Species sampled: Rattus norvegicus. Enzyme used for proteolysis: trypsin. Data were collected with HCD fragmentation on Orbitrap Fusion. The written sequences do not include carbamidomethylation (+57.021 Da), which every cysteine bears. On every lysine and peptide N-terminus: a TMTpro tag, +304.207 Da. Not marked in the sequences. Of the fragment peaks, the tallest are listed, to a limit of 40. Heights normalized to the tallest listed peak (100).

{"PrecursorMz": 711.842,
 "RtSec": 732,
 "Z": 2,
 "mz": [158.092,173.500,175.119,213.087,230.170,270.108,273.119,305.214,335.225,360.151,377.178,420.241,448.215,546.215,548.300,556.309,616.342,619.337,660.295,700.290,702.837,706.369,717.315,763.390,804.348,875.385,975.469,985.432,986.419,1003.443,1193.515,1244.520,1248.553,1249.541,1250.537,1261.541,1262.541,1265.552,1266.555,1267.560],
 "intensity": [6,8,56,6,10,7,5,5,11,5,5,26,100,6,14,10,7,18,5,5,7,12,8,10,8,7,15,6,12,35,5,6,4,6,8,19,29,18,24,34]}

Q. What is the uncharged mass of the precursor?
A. Using (m/z − 1.00728) × 2, the mass is 1421.669 Da.

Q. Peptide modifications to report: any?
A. No, none.

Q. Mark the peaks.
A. 175.119 y1 +R, 377.178 y3 +SD, 448.215 y4 +A, 660.295 y6 +PD, 717.315 y7 +G, 804.348 y8 +S, 875.385 y9 +A, 1003.443 y10 +Q, 420.241 b1 +D, 548.300 b2 +Q, 619.337 b3 +A, 706.369 b4 +S, 763.390 b5 +G, 975.469 b7 +PD, 158.092 y1-NH3, 273.119 y2-NH3, 360.151 y3-NH3, 546.215 y5-NH3, 700.290 y7-NH3, 985.432 y10-H2O, 986.419 y10-NH3, 702.837 precursor-H2O^2, 213.087 internal PD, 270.108 internal GPD, 305.214 whole tag

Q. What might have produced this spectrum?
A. DQASGPDASDR
Match confidence: 0.99
Other candidates: n/a

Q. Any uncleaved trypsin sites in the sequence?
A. No missed cleavages.

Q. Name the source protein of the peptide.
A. Protein phosphatase 1, regulatory subunit 3F (Ppp1r3f, A0A8I6AHW4), residues 427 to 437 (shared; other genes: 1).